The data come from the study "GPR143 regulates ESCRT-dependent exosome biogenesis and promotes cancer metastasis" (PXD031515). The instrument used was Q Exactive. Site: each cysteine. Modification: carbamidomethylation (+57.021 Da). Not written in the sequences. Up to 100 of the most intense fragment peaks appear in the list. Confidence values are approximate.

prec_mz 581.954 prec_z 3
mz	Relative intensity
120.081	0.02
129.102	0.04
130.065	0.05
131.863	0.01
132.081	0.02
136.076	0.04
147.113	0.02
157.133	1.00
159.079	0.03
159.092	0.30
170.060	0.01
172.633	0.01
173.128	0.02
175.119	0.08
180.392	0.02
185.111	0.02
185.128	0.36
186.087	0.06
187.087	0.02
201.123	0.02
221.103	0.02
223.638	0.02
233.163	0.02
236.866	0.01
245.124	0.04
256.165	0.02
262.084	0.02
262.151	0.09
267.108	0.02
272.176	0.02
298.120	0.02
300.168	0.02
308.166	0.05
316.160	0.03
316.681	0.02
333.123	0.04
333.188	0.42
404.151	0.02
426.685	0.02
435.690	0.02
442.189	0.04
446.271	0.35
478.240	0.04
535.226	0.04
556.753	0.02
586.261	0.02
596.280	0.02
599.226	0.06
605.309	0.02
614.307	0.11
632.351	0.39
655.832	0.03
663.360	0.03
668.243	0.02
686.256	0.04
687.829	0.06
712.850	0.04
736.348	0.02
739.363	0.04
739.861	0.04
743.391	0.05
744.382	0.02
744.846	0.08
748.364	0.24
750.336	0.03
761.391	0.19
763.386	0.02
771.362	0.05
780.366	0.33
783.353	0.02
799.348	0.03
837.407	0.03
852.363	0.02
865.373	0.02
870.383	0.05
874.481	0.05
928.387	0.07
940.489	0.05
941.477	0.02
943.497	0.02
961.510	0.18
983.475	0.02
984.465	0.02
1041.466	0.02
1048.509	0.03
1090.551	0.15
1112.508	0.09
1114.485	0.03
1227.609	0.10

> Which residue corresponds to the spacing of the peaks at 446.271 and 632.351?
Gap: 186.080 | Match: tryptophan (W) | Residue mass: 186.079

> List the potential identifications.
ALANM(+15.99)HESLEWLASR, probability 99%

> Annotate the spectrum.
- 157.133: a2
- 333.188: y3
- 632.351: y5
- 185.128: b2
- 446.271: y4
- 780.366: y13^2
- 159.092: imm. W
- 748.364: y13-CH4SO^2
- 761.391: y6
- 961.510: y8
- 1090.551: y9
- 614.307: y10^2
- 1227.609: y10
- 1112.508: b10
- 262.151: y2
- 175.119: y1
- 744.846: y12^2
- 687.829: y11^2
- 186.087: internal AN
- 771.362: y13-H2O^2
- 308.166: y5-NH3^2
- 870.383: b8
- 743.391: y6-H2O
- 874.481: y7
- 245.124: y2-NH3
- 712.850: y12-CH4SO^2
- 333.123: internal ANM(+15.99)
- 1048.509: b10-CH4SO
- 316.160: y3-NH3
- 159.079: internal AS
- 655.832: y11-CH4SO^2
- 744.382: y6-H2O iso1
- 783.353: b7
- 300.168: internal WL
- 267.108: internal HE
- 272.176: internal WL-CO
- 223.638: y4^2
- 605.309: y10-H2O^2
- 256.165: b3
- 943.497: y8-H2O
- 173.128: internal SL-CO
- 426.685: b8-H2O^2
- 262.084: internal NM(+15.99)
- 852.363: b8-H2O
- 187.087: internal AN iso1
- 556.753: b10^2
- 435.690: b8^2
- 201.123: internal SL
- 316.681: y5^2

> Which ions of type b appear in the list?
b2, b3, b7, b8 and b10.

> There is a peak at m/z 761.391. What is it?
mz=761.391; ion=y6; description=the last 6 residues (EWLASR), charge 1+

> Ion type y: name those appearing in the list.
y1, y2, y3, y4, y5, y6, y7, y8, y9, y10, y11, y12 and y13.

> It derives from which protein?
Exocyst complex component 4 (EXOC4, Q96A65), residues 709 to 723.